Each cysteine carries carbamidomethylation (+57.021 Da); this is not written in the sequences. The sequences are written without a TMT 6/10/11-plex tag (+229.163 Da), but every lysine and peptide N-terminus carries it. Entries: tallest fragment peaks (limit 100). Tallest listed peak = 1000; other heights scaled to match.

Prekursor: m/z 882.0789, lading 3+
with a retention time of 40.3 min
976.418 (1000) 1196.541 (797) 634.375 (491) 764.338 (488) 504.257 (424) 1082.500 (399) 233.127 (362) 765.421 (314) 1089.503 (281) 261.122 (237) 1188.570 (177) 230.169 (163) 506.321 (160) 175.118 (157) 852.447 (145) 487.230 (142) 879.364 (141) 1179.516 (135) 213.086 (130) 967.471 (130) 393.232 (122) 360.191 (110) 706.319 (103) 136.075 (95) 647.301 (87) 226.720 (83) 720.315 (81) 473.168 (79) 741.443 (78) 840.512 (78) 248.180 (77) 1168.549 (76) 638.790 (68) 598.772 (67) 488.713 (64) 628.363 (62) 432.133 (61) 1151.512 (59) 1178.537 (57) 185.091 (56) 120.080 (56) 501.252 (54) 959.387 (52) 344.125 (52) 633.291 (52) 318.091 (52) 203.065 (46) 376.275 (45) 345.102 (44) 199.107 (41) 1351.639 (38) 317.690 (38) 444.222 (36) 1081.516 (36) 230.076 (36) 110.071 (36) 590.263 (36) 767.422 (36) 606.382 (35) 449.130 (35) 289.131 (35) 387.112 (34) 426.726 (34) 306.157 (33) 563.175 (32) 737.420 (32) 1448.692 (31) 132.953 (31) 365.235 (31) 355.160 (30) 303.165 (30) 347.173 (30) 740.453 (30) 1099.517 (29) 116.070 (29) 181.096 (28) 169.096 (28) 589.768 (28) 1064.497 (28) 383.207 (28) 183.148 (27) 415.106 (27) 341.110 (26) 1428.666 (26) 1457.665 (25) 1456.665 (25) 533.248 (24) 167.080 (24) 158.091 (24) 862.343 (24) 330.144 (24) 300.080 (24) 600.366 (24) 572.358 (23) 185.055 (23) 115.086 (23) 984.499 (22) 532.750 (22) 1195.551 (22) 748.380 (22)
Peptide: YLQMSDDNPYVIPDMEPTMR
Confidence in the match: 99%
Mods: only the fixed ones
Precursor mass error: -2.8 ppm
Bond coverage: 17 of 19
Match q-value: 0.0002
Precursor neutral mass: 2643.215 Da
Peak labels:
y8: 976.418
b8: 1196.541
b3: 634.375
y6: 764.338
y4: 504.257
b7: 1082.500
int PY-CO: 233.127
b4: 765.421
y9: 1089.503
int PY: 261.122
y10: 1188.570
whole tag: 230.169
b2: 506.321
y1: 175.118
b5: 852.447
y4-NH3: 487.230
y7: 879.364
b8-NH3: 1179.516
int PD: 213.086
b6: 967.471
b1: 393.232
int PYV: 360.191
imm. Y: 136.075
int PDME: 473.168
a8: 1168.549
y8^2: 488.713
int SDDN: 432.133
b8-H2O: 1178.537
int PD-CO: 185.091
y8-NH3: 959.387
int PDM: 344.125
int SDD: 318.091
int SD: 203.065
int DDN: 345.102
int PT: 199.107
y11: 1351.639
int DN: 230.076
a3: 606.382
int MSDD: 449.130
y2-NH3: 289.131
y2: 306.157
a4: 737.420
y12: 1448.692
a1: 365.235
int PT-H2O: 181.096
b7-H2O: 1064.497
a10: 1428.666
b10 iso1: 1457.665
b10: 1456.665
y1-NH3: 158.091
y7-NH3: 862.343
int PTM: 330.144
int SDD-H2O: 300.080
int SD-H2O: 185.055
b4-NH3: 748.380

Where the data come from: This one is from Arabidopsis thaliana. Conditions of this sample: material: whole seedlings. The peptides come from proteins digested with trypsin. Spectra from Q Exactive, fragmentation method HCD.